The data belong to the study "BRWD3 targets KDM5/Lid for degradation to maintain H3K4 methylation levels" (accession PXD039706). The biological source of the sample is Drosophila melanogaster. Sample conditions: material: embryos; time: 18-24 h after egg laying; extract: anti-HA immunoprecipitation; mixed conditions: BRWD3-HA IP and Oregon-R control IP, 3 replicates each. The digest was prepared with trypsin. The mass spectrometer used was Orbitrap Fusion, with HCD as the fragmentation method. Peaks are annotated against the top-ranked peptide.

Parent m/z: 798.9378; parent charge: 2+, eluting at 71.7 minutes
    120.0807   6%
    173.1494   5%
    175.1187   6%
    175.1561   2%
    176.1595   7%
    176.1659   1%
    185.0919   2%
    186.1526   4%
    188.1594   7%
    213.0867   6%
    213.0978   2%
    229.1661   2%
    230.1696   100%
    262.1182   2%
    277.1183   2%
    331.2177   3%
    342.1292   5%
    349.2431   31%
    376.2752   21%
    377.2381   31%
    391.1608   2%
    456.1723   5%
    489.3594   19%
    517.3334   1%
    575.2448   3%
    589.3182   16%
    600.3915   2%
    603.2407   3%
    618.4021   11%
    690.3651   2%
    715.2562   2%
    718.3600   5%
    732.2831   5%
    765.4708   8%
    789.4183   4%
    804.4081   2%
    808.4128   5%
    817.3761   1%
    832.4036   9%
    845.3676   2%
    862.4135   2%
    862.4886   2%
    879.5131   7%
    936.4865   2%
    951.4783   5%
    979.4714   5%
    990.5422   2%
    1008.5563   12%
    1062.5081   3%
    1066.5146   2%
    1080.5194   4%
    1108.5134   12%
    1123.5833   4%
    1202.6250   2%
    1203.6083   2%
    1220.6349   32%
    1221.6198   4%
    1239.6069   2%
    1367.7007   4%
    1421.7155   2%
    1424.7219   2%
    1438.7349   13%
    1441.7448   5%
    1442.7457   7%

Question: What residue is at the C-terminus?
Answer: K, lysine.

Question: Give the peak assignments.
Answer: immonium F (120.0807); int(PD-CO) (185.0919); int(PD) (213.0867); cleaved tag (230.1696); int(NF) (262.1182); int(FE) (277.1183); int(PDE) (342.1292); a1 (349.2431); y1 (376.2752); b1 (377.2381); int(ENF) (391.1608); int(PDEN) (456.1723); y2 (489.3594); b3 (589.3182); y3-H2O (600.3915); int(PDENF) (603.2407); y3 (618.4021); a4 (690.3651); b4 (718.3600); int(PDENFE) (732.2831); y4 (765.4708); a5 (804.4081); b5 (832.4036); y5-NH3 (862.4886); y5 (879.5131); a6 (951.4783); b6 (979.4714); y6-H2O (990.5422); y6 (1008.5563); a7 (1080.5194); b7 (1108.5134); y7 (1123.5833); y8-H2O (1202.6250); y8 (1220.6349)

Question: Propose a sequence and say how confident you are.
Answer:
#1 (tmt)-FPDENFELK(tmt), 99%

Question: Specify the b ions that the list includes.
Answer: b1, b3, b4, b5, b6 and b7.